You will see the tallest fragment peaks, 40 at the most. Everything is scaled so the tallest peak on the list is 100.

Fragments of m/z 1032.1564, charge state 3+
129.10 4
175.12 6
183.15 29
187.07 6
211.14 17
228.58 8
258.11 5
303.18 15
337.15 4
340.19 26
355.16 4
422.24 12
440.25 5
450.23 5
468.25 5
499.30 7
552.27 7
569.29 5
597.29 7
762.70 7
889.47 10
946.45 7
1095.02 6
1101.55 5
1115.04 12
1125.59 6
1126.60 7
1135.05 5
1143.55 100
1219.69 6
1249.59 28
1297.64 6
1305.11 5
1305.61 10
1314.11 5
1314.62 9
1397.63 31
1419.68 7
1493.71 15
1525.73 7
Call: EGAPIEPDPPVSH[Carbamidomethyl]WKPEAVQYYEDGAR
Match probability: 35%
Neutral mass: 3093.447 Da
What each peak is:
  175.12 y1
  183.15 internal PI-CO
  187.07 b2
  211.14 internal PI
  258.11 b3
  303.18 y3
  337.15 b4-H2O
  340.19 internal PIE
  355.16 b4
  440.25 a5
  450.23 b5-H2O
  468.25 b5
  552.27 internal PIEPD
  569.29 a6
  597.29 b6
  946.45 y24+++
  1095.02 y18++
  1143.55 y19++
  1249.59 y21++
  1305.11 y22-H2O++
  1305.61 y22-NH3++
  1314.11 y22++
  1314.62 y22++ iso1
  1397.63 y12
  1525.73 y13

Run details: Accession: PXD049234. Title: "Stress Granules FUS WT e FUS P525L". This one is from Homo sapiens. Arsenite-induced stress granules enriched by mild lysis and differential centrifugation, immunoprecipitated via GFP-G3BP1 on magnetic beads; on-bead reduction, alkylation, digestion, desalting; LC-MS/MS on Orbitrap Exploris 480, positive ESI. The sample: material: stress granule immunoprecipitate; genotype: FUS wild type; treatment: anti-GFP pull-down (GFP-G3BP1); stress: sodium arsenite 0.5 mM. The proteins were cleaved with trypsin. The fragmentation method was HCD, and the measurements were made on Orbitrap Exploris 480.